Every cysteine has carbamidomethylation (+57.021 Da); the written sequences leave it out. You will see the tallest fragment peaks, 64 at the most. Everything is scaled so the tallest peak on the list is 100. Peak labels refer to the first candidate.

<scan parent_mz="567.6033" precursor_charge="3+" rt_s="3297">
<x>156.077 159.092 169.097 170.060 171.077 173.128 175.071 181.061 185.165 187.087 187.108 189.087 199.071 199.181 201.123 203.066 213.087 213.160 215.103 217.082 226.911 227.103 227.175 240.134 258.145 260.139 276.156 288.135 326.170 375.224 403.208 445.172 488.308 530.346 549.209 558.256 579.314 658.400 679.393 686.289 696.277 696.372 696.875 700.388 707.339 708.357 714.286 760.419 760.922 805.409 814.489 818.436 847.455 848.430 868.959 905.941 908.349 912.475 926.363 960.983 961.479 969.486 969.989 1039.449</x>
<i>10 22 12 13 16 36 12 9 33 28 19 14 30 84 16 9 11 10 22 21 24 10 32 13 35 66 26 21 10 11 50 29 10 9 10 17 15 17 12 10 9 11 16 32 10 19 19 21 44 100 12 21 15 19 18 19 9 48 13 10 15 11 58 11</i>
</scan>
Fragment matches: W immonium = 159.09, y2-H2O = 258.15, a2 = 260.14, y2 = 276.16, b2 = 288.14, y3 = 375.22, y4 = 488.31, y6 = 700.39, y12^2 = 707.34, y7 = 847.46
Best hit: TWEGQDHFPDIVEK
Reliability: good, 90%
Observed mass: 1699.788 Da
Residues whose order the peaks leave open: T1-W2, E3-H7, P9-D10, E13-K14

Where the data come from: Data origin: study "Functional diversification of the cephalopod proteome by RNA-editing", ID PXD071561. Sample species: Doryteuthis pealeii. Protease: trypsin. MS/MS on Orbitrap Exploris 480, fragmentation by HCD.